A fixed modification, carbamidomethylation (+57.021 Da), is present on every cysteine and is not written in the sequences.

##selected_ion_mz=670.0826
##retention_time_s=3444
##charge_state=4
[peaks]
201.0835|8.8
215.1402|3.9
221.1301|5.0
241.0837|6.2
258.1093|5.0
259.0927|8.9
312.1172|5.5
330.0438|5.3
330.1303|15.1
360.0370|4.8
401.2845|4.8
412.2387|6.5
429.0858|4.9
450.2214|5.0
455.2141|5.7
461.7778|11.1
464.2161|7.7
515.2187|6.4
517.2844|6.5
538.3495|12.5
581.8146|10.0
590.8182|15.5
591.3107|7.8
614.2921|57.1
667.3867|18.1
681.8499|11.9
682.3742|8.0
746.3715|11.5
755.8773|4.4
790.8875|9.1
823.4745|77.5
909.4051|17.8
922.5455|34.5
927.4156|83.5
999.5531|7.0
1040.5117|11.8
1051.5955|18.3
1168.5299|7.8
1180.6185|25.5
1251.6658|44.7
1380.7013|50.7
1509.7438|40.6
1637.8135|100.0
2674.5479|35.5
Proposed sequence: TFEHVPSEIGAEEAEEVGVEHLLR 99%
Calculated monoisotopic mass: 2676.3031 Da
Bond coverage: 15 of 23
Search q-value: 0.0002
Protein match: 26S proteasome non-ATPase regulatory subunit 7 (Rpn8, P26270)
Observed mass: 2676.301 Da
Residues whose order the peaks leave open: T1-H4, P6-E8, G18-V19, L22-R24
Identified fragments: 1637.8135 = y15 | 927.4156 = b8 | 823.4745 = y7 | 614.2921 = b5 | 1380.7013 = y12 | 1251.6658 = y11 | 1509.7438 = y13 | 922.5455 = y8 | 1180.6185 = y10 | 1051.5955 = y9 | 667.3867 = y5 | 909.4051 = b8-H2O | 590.8182 = y10²⁺ | 330.1303 = int(AEE) | 538.3495 = y4 | 681.8499 = y12-H2O²⁺ | 1040.5117 = b9 | 746.3715 = y13-H2O²⁺ | 461.7778 = y8²⁺ | 581.8146 = y10-H2O²⁺ | 790.8875 = y14²⁺ | 259.0927 = int(EE) | 464.2161 = b8²⁺ | 517.2844 = y9-H2O²⁺ | 412.2387 = y7²⁺ | 515.2187 = b4 | 455.2141 = b8-H2O²⁺ | 312.1172 = int(AEE-H2O) | 258.1093 = int(GAE) | 221.1301 = a2 | 401.2845 = y3

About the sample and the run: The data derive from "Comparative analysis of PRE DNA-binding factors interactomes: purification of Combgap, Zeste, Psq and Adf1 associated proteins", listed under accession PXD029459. The material is from Drosophila melanogaster. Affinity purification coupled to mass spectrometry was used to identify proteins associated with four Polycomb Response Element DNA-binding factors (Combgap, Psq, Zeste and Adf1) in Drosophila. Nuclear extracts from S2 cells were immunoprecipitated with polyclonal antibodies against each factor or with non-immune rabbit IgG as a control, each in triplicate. Sample conditions: strain: S2 cells; material: nuclear extract; extract: immunoprecipitation eluate. Digestion was done with trypsin. For these measurements the instrument was Orbitrap Fusion Lumos.